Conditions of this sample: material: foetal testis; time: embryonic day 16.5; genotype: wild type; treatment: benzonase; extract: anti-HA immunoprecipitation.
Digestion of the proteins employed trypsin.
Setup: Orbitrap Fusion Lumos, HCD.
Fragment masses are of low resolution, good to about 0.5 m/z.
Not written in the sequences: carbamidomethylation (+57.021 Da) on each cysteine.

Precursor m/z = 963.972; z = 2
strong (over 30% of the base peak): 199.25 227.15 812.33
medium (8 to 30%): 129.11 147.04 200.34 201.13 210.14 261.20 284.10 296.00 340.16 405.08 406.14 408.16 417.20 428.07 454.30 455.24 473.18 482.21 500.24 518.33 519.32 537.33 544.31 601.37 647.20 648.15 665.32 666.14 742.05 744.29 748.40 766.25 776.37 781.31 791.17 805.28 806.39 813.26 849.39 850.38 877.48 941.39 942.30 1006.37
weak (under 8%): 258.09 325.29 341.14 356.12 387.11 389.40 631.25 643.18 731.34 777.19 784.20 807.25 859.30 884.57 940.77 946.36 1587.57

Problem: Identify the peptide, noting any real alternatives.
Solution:
1. LILSTDTLEEFQEM(+15.99)NK | 0.99

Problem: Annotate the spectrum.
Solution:
  227.15 b2
  199.25 a2
  812.33 y6
  665.32 y5
  537.33 y4
  408.16 y3
  648.15 y5-NH3
  941.39 y7
  500.24 a5
  340.16 b3
  147.04 y1
  647.20 y5-H2O
  129.11 y1-H2O
  813.26 y6 13C
  666.14 y5 13C
  744.29 b7
  942.30 y7 13C
  210.14 b2-NH3
  261.20 y2
  1587.57 y13